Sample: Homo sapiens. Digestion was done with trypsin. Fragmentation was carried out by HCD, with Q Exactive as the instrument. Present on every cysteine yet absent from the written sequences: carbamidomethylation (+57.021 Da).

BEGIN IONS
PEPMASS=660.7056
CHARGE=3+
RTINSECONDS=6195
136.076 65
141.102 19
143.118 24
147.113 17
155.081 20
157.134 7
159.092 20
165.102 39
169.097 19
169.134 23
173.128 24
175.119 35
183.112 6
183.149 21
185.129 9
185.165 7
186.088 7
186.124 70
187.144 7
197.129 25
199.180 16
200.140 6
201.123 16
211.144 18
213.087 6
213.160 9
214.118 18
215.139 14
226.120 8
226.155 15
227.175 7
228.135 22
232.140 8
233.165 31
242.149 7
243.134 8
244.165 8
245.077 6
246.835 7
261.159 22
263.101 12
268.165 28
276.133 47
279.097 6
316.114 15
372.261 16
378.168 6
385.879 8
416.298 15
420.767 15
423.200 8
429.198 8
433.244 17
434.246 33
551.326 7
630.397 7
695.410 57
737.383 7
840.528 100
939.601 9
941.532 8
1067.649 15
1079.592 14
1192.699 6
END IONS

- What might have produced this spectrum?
    FQFLYDVQVPIVDKIR (0.99)

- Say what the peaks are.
  immonium Y at 136.076, y1 at 175.119, y3-NH3^2 at 200.140, b2 at 276.133, YDV internal at 378.168, y3 at 416.298, y7^2 at 420.767, b3 at 423.200, y5 at 630.397, y7 at 840.528, y8 at 939.601, y9 at 1067.649

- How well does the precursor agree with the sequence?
  Theory gives m/z 660.7033; the error is then +3.5 ppm.

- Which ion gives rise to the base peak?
  m/z 840.528 corresponds to y7, i.e. the last 7 residues (PIVDKIR), charge 1+.